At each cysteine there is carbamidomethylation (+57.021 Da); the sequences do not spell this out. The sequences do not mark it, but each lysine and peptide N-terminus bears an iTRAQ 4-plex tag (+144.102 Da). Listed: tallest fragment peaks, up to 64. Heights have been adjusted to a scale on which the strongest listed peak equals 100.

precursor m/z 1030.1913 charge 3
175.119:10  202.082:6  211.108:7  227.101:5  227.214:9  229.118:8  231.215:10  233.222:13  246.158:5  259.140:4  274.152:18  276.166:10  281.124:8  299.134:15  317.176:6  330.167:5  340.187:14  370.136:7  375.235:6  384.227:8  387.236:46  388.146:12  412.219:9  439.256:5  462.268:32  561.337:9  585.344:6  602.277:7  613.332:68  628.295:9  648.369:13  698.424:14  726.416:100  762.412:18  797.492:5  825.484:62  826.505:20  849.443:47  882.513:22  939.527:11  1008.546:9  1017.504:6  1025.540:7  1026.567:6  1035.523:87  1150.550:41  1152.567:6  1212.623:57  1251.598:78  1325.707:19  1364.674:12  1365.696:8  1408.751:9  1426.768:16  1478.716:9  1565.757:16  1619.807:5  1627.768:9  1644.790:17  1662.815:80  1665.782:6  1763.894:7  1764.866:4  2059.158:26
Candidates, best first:
1. ELPELVGGSADLTPSNLTDWSNSVSVTR 99%
Modifications: only the fixed ones; Chemical formula: C130[13C]3H214N35[15N]O48; Measured neutral mass: 3087.552 Da; Residues the ladder does not order: P3-E4, A10-D11
Fragment annotation:
175.119:10[y(1)]  202.082:6[SN internal]  211.108:7[?]  227.101:5[PE internal]  227.214:9[?]  229.118:8[DL internal]  231.215:10[?]  233.222:13[?]  246.158:5[a(1)]  259.140:4[y(2)-NH3]  274.152:18[b(1)]  276.166:10[y(2)]  281.124:8[PSN-H2O internal]  299.134:15[PSN internal]  317.176:6[?]  330.167:5[DLT internal]  340.187:14[LPE internal]  370.136:7[?]  375.235:6[y(3)]  384.227:8[?]  387.236:46[b(2)]  388.146:12[?]  412.219:9[PSNL internal]  439.256:5[PELV internal]  462.268:32[y(4)]  561.337:9[y(5)]  585.344:6[?]  602.277:7[?]  613.332:68[b(4)]  628.295:9[PSNLTD internal]  648.369:13[y(6)]  698.424:14[a(5)]  726.416:100[b(5)]  762.412:18[y(7)]  797.492:5[a(6)]  825.484:62[b(6)]  826.505:20[?]  849.443:47[y(8)]  882.513:22[b(7)]  939.527:11[b(8)]  1008.546:9[b(9)-H2O]  1017.504:6[y(9)-H2O]  1025.540:7[?]  1026.567:6[b(9)]  1035.523:87[y(9)]  1150.550:41[y(10)]  1152.567:6[?]  1212.623:57[b(11)]  1251.598:78[y(11)]  1325.707:19[b(12)]  1364.674:12[y(12)]  1365.696:8[?]  1408.751:9[b(13)-H2O]  1426.768:16[b(13)]  1478.716:9[y(13)]  1565.757:16[y(14)]  1619.807:5[?]  1627.768:9[?]  1644.790:17[y(15)-H2O]  1662.815:80[y(15)]  1665.782:6[?]  1763.894:7[?]  1764.866:4[?]  2059.158:26[?]

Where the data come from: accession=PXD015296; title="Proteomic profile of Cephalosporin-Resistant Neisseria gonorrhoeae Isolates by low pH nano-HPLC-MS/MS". This one is from Neisseria gonorrhoeae. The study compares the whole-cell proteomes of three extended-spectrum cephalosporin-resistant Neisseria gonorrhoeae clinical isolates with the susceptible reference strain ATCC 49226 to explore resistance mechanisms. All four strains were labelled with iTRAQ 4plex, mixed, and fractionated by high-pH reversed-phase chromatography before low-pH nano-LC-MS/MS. The sample: material: cells; medium: GC agar; time: 20 h growth; extract: whole-cell lysate, tryptic peptides; itraq channels: reference strain ATCC 49226 (114) and three cephalosporin-resistant clinical isolates (115, 116, 117). Proteolytic enzyme: trypsin. Acquisition was done on Q Exactive.